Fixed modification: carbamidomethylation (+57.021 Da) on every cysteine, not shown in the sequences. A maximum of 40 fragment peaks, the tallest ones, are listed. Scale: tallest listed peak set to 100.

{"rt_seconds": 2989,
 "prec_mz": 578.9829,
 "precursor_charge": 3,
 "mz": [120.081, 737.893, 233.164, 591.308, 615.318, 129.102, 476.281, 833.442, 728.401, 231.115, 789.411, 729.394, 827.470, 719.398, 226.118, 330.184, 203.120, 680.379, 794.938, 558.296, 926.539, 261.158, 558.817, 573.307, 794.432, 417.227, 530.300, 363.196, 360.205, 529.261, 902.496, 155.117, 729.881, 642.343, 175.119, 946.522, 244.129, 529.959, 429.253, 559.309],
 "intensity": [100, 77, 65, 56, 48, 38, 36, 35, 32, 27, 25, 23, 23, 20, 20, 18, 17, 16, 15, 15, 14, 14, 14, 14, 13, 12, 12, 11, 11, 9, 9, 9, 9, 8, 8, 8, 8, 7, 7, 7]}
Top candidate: FLDKDGLINKDLTSR - 0.99
Mods: none; Theoretical neutral mass: 1733.9312 Da; Error: -2.5 ppm; Matched intensity: 68%; Stretches of unproven order: K4-D5, T13-S14
Peak annotations:
mz,ion
120.08,immonium F
175.12,y(1)
233.16,a(2)
244.13,b(4)-NH3++
261.16,b(2)
360.21,y(6)++
363.20,y(3)
417.23,y(7)++
476.28,y(4)
529.96,y(14)+++
530.30,y(9)++
558.82,y(10)++
573.31,parent-NH3+++
591.31,y(5)
680.38,y(12)++
719.40,y(6)
728.40,b(13)-H2O++
737.89,y(13)++
789.41,b(7)
794.43,y(14)++
794.94,y(14)++ M+1
833.44,y(7)
902.50,b(8)
946.52,y(8)
Apparently also in the isolation window: VMVVLGPQTGR [z=2] - b(2) 231.12, b(3) 330.18, b(4) 429.25, y(5) 558.30, y(6) 615.32, y(8) 827.47, y(9) 926.54

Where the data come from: Source species: Homo sapiens. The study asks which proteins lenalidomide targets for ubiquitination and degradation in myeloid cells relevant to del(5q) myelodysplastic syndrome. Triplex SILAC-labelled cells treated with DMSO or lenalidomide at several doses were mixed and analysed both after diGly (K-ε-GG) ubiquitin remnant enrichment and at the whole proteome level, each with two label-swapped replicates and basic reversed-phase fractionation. Experimental condition: extract: whole proteome; method: triplex SILAC (light/medium/heavy), basic reversed-phase fractionation, Q Exactive; silac mix: light lenalidomide 1 uM, medium lenalidomide 10 uM, heavy DMSO; fraction: 14. For digestion, trypsin was used. The spectra were recorded with HCD fragmentation.